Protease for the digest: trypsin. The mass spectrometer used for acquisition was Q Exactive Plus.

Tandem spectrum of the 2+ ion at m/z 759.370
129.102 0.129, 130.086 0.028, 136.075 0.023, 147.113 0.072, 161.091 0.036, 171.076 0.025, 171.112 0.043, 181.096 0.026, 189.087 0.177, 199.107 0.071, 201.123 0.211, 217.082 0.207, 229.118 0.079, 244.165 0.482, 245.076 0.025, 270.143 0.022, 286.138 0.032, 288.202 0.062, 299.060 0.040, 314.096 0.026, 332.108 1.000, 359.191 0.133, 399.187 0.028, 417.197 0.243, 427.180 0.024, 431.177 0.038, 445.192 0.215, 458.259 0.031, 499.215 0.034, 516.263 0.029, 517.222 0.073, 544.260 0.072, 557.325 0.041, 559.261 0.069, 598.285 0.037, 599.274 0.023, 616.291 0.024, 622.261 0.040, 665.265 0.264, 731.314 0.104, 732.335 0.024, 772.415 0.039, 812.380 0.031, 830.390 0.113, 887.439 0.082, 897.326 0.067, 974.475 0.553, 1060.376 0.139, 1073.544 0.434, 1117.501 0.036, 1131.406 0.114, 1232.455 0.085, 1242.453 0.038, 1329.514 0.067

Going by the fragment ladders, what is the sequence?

The precursor at m/z 759.370, charge 2+, has a neutral mass of 1516.725 Da.

Reading the y ions from the C-terminus, with water plus a proton (19.018) as the start:
y1 147.113: +128.095 = K
y2 244.165: +97.052 = P
y3 359.191: +115.026 = D
y4 458.259: +99.068 = V
y5 557.325: +99.066 = V
y7 772.415: +215.090 = a gap, perhaps N + T, or Q + S
y8 887.439: +115.024 = D
y9 974.475: +87.036 = S
y10 1073.544: +99.069 = V
Subtract the last y ion from the whole peptide (MH+): 444.19 = a gap, left open

Take a proton (1.007) as the start and read the b series from the N-terminus:
b2 217.082: +216.075 = a gap, perhaps D + T, or E + S
b3 332.108: +115.026 = D
b4 445.192: +113.084 = L/I
b5 544.260: +99.068 = V

Sequence with mass gaps: [gap 216.075]DLVSD[gap 215.090]VVDPK. L stands for leucine or isoleucine, which have the same mass.

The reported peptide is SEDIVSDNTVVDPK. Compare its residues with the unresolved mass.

SE weighs 216.075, for the gap of 216.075.
NT weighs 215.091, for the gap of 215.090.
The peptide's calculated mass is 1516.726 Da.

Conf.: 99%
Ions assigned: y1 147.113 | y2 244.165 | y3 359.191 | y4 458.259 | y5 557.325 | y7 772.415 | y8 887.439 | y9 974.475 | y10 1073.544 | b2 217.082 | b3 332.108 | b4 445.192 | b5 544.260 | y1-H2O 129.102 | y1-NH3 130.086 | b3-H2O 314.096 | b4-H2O 427.180 | a2 189.087 | a4 417.197 | a5 516.263 | int(TV) 201.123 | int(DI) 229.118 | int(ED) 245.076